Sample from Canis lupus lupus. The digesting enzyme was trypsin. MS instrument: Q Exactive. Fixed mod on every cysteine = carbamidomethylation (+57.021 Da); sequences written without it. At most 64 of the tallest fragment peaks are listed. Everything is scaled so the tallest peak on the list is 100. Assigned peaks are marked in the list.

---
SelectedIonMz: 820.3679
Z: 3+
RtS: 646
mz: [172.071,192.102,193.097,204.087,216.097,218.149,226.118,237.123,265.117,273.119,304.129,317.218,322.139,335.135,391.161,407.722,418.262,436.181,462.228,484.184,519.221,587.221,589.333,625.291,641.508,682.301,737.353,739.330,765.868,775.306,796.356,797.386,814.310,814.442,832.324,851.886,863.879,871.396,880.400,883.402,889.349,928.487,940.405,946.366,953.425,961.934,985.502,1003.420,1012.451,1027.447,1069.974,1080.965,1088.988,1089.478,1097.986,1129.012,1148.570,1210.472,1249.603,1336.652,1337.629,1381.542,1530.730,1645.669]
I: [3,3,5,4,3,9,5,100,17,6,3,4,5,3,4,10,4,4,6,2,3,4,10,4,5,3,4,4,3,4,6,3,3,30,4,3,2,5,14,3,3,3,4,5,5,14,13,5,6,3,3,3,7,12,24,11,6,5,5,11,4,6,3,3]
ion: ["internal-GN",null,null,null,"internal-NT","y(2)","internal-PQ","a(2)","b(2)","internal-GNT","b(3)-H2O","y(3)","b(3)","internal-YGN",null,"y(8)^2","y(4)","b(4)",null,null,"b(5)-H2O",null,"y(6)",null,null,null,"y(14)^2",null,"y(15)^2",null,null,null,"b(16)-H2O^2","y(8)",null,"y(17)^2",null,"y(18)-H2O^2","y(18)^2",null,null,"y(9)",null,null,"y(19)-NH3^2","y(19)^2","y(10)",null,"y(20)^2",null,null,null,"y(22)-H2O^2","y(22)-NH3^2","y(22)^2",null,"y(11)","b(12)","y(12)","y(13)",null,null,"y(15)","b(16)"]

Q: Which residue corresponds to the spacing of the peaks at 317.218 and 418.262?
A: Gap: 101.044 | Match: threonine (T) | Residue mass: 101.048

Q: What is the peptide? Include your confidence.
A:
1) TYGNTYGGDGHSTYGNPQGNTVAK [99%]